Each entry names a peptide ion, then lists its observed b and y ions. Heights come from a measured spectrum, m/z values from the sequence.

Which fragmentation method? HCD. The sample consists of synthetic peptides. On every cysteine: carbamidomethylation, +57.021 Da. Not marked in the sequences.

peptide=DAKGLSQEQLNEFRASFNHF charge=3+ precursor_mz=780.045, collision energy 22
166.086 | 20 "y1"
303.145 | 27 "y2"
315.166 | 13 "b3"
372.188 | 13 "b4"
417.188 | 7 "y3"
485.272 | 40 "b5"
513.251 | 20 "y8(2+)"
755.365 | 13 "y12(2+)"
819.887 | 13 "y13(2+)"
883.916 | 13 "y14(2+)"
927.432 | 60 "y15(2+)"
961.474 | 20 "b17(2+)"
983.974 | 13 "y16(2+)"
1012.485 | 100 "y17(2+)"
1018.495 | 47 "b18(2+)"

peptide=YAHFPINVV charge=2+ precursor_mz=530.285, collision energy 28
118.086 | 14 "y1"
217.155 | 19 "y2"
308.648 | 3 "b5(2+)"
331.198 | 1 "y3"
365.190 | 3 "b6(2+)"
372.167 | 14 "b3"
422.211 | 24 "b7(2+)"
471.745 | 9 "b8(2+)"
519.235 | 37 "b4"
616.288 | 6 "b5"
729.372 | 24 "b6"
843.415 | 100 "b7"
942.483 | 18 "b8"

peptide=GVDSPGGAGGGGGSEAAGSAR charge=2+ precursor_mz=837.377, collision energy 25
157.097 | 2 "b2"
175.119 | 2 "y1"
246.156 | 2 "y2"
272.124 | 3 "b3"
333.188 | 1 "y3"
359.156 | 8 "b4"
390.210 | 6 "y4"
456.209 | 2 "b5"
461.247 | 4 "y5"
513.230 | 2 "b6"
532.284 | 4 "y6"
570.252 | 2 "b7"
641.289 | 11 "b8"
658.303 | 100 "y17(2+)"
661.326 | 2 "y7"
698.310 | 3 "b9"
701.819 | 26 "y18(2+)"
748.358 | 2 "y8"
755.332 | 2 "b10"
759.332 | 9 "y19(2+)"
805.380 | 3 "y9"
812.353 | 2 "b11"
862.401 | 4 "y10"
919.423 | 5 "y11"
976.444 | 7 "y12"
1033.466 | 25 "y13"
1104.503 | 6 "y14"
1142.471 | 1 "b15"
1161.524 | 5 "y15"
1213.508 | 1 "b16"
1218.546 | 5 "y16"
1284.545 | 2 "b17"
1315.599 | 15 "y17"

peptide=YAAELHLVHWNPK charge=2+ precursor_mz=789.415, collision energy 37
147.113 | 30 "y1"
235.108 | 68 "b2"
244.166 | 100 "y2"
306.145 | 35 "b3"
358.208 | 31 "y3"
435.187 | 17 "b4"
449.245 | 1 "b8(2+)"
515.783 | 9 "y8(2+)"
517.775 | 4 "b9(2+)"
544.288 | 19 "y4"
548.271 | 5 "b5"
636.846 | 1 "y10(2+)"
667.836 | 3 "b11(2+)"
672.365 | 2 "y11(2+)"
681.347 | 25 "y5"
685.330 | 32 "b6"
707.883 | 2 "y12(2+)"
780.415 | 20 "y6"
798.414 | 29 "b7"
893.499 | 16 "y7"
897.483 | 25 "b8"
1030.558 | 15 "y8"
1034.542 | 12 "b9"
1143.642 | 6 "y9"
1220.621 | 3 "b10"
1272.685 | 1 "y10"
1334.664 | 6 "b11"
1343.722 | 3 "y11"

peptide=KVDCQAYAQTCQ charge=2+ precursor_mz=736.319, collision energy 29
147.076 | 100 "y1"
307.107 | 81 "y2"
408.155 | 37 "y3"
468.716 | 11 "b8(2+)"
536.213 | 11 "y4"
607.250 | 13 "y5"
702.324 | 28 "b6"
865.387 | 44 "b7"
936.424 | 40 "b8"
1064.483 | 36 "b9"
1165.531 | 28 "b10"

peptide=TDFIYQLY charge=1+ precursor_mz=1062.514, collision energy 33
182.081 | 12 "y1"
217.082 | 18 "b2"
295.165 | 5 "y2"
364.150 | 100 "b3"
477.234 | 25 "b4"
640.298 | 10 "b5"
768.356 | 5 "b6"
881.440 | 3 "b7"

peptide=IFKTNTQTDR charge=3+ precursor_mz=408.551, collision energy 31
175.119 | 47 "y1"
261.160 | 5 "b2"
290.146 | 8 "y2"
310.654 | 1 "y5(2+)"
353.200 | 1 "b6(2+)"
391.194 | 57 "y3"
482.246 | 65 "y8(2+)"
490.302 | 2 "b4"
519.252 | 26 "y4"
525.267 | 2 "b9(2+)"
555.781 | 58 "y9(2+)"
604.345 | 2 "b5"
620.300 | 16 "y5"
705.393 | 2 "b6"
734.343 | 29 "y6"
835.390 | 100 "y7"
963.485 | 2 "y8"

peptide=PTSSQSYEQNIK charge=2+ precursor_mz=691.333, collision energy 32
147.113 | 30 "y1"
199.108 | 64 "b2"
260.197 | 11 "y2"
286.140 | 13 "b3"
373.172 | 10 "b4"
374.240 | 19 "y3"
501.230 | 10 "b5"
502.298 | 26 "y4"
588.262 | 6 "b6"
631.341 | 27 "y5"
642.807 | 4 "y11(2+)"
751.326 | 6 "b7"
794.404 | 31 "y6"
880.368 | 9 "b8"
881.436 | 74 "y7"
1008.427 | 10 "b9"
1009.495 | 20 "y8"
1096.527 | 34 "y9"
1122.470 | 9 "b10"
1183.559 | 100 "y10"
1235.554 | 4 "b11"
1284.607 | 46 "y11"

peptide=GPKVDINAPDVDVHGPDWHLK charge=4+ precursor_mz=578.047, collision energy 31
147.113 | 8 "y1"
155.081 | 4 "b2"
249.140 | 2 "b5(2+)"
260.197 | 12 "y2"
283.176 | 9 "b3"
305.682 | 2 "b6(2+)"
362.703 | 29 "b7(2+)"
382.245 | 7 "b4"
397.256 | 8 "y3"
398.222 | 8 "b8(2+)"
426.722 | 4 "y7(2+)"
495.251 | 14 "y8(2+)"
497.272 | 38 "b5"
505.584 | 54 "y13(3+)"
529.263 | 2 "y14(3+)"
544.785 | 15 "y9(2+)"
583.335 | 22 "y4"
602.299 | 9 "y10(2+)"
610.356 | 45 "b6"
651.833 | 24 "y11(2+)"
698.362 | 2 "y5"
709.347 | 36 "y12(2+)"
724.399 | 45 "b7"
757.884 | 100 "b15(2+)"
793.392 | 10 "y14(2+)"
795.415 | 32 "y6"
850.413 | 2 "y15(2+)"
852.436 | 38 "y7"
989.495 | 20 "y8"
1088.564 | 5 "y9"
1203.591 | 3 "y10"